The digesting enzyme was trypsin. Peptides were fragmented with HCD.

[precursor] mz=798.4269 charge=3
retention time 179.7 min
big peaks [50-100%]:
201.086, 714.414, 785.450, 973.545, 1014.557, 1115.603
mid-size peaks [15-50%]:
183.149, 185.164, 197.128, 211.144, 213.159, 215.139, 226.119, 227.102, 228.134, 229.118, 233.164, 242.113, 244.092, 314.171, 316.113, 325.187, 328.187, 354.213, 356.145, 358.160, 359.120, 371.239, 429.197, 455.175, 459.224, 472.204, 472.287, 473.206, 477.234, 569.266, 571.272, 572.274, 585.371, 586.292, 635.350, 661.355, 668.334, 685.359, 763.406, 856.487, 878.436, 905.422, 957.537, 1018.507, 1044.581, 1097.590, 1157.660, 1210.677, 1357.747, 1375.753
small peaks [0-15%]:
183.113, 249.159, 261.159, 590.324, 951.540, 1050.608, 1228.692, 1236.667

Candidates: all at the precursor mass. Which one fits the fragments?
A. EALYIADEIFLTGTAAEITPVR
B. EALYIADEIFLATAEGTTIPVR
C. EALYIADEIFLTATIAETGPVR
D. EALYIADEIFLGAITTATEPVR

Option A. b and y ions with a match: 17 for A, 13 for B, 12 for C and 11 for D.

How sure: 99%
Marked peaks: int PV = 197.128; b2 = 201.086; int LT = 215.139; y4-NH3++ = 228.134; int IF-CO = 233.164; int IF = 261.159; b3 = 314.171; int ADE = 316.113; y3-NH3 = 354.213; int DEI = 358.160; y3 = 371.239; int IADE = 429.197; b4-H2O = 459.224; y4 = 472.287; b4 = 477.234; y5 = 585.371; b6 = 661.355; y6 = 714.414; y7 = 785.450; y8 = 856.487; b8 = 905.422; y9 = 957.537; y10 = 1014.557; b9 = 1018.507; y11-H2O = 1097.590; y11 = 1115.603; y12-H2O = 1210.677; y12 = 1228.692; y13-H2O = 1357.747; y13 = 1375.753